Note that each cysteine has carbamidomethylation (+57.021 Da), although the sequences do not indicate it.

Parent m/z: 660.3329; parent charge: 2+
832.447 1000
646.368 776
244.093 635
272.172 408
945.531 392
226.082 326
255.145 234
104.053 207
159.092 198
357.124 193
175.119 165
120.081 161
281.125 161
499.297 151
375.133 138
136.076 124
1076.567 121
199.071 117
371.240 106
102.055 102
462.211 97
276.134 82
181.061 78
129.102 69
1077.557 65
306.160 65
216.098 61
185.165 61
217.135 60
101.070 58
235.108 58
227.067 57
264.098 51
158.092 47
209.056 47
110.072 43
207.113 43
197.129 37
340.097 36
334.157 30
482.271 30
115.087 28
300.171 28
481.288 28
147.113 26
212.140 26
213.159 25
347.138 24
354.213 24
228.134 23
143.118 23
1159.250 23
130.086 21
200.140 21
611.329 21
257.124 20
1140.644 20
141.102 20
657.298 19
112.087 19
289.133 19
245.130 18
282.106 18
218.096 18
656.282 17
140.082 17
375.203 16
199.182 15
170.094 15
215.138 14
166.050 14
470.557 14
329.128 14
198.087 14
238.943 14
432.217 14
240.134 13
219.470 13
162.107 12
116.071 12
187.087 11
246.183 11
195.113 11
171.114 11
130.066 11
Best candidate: ENMLWFQVPR (prob. 99%)
Mods: none | Molecular formula: C61H90N16O15S | Theoretical neutral mass: 1318.6492 Da | Source protein: Aldehyde-alcohol dehydrogenase (adhE, A0A0B7H3C5) | Position in protein: 448-457 | Neutral mass: 1318.651 Da | Residues whose order the peaks leave open: E1-N2
Peak labels:
m/z 101.070: Imm-Q
m/z 102.055: a1+
m/z 104.053: Imm-M
m/z 112.087: Imm-R-NH3
m/z 120.081: Imm-F
m/z 158.092: y1-NH3+
m/z 159.092: Imm-W
m/z 175.119: y1+
m/z 197.129: internal VP
m/z 200.140: internal QV-CO
m/z 216.098: a2+
m/z 217.135: internal ML-CO
m/z 226.082: b2-H2O+
m/z 227.067: b2-NH3+
m/z 228.134: internal QV
m/z 244.093: b2+
m/z 245.130: internal ML
m/z 255.145: y2-NH3+
m/z 272.172: y2+
m/z 276.134: internal FQ
m/z 300.171: internal LW
m/z 306.160: internal WF-CO
m/z 334.157: internal WF
m/z 347.138: a3+
m/z 354.213: y3-NH3+
m/z 357.124: b3-H2O+
m/z 371.240: y3+
m/z 375.133: b3+
m/z 375.203: internal FQV
m/z 462.211: internal WFQ
m/z 481.288: y4-H2O+
m/z 482.271: y4-NH3+
m/z 499.297: y4+
m/z 646.368: y5+
m/z 656.282: b5-H2O+
m/z 832.447: y6+
m/z 945.531: y7+
m/z 1076.567: y8+

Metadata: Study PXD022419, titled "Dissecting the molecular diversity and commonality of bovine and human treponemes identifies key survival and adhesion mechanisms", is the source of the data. Conditions of this sample: material: cell pellet. Proteolysis: trypsin. Mass spectrometer: Q Exactive.